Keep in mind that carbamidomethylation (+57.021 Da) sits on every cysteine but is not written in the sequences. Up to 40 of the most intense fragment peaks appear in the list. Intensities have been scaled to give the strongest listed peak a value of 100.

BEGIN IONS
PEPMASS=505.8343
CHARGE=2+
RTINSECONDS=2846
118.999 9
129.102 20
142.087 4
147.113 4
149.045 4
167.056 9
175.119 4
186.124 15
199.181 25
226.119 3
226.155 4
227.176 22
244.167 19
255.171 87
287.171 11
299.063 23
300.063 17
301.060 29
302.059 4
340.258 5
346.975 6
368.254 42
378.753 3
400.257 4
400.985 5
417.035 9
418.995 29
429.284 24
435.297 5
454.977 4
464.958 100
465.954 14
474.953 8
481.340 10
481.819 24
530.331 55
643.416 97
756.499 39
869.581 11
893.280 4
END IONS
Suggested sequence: (+42.01)-VLLLTGKPK, 0.99
Modifications: acetylation on the N-terminus | Elemental formula: C48H87N11O12 | Monoisotopic mass: 1009.6536 Da | Error: +0.5 ppm | Explained intensity: 59% | Cleavages seen: 7 of 8 | Protein match: Sister chromatid cohesion protein PDS5 homolog A (PDS5A, Q29RF7) | Protein positions: 1128-1136 | Organism: Homo sapiens | Residues whose order the peaks leave open: G6-K7
Fragment assignments:
y6: 643.416
b2: 255.171
y5: 530.331
b3: 368.254
y7: 756.499
y4: 429.284
a2: 227.176
y1-H2O: 129.102
y2: 244.167
internal GK: 186.124
internal TGK: 287.171
y8: 869.581
b4: 481.340
y8++: 435.297
a3: 340.258
b1: 142.087
y2-H2O: 226.155
y1: 147.113
internal LTGK: 400.257
y7++: 378.753

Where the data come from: Species: Homo sapiens. The sample was digested using trypsin. Fragmentation used: HCD.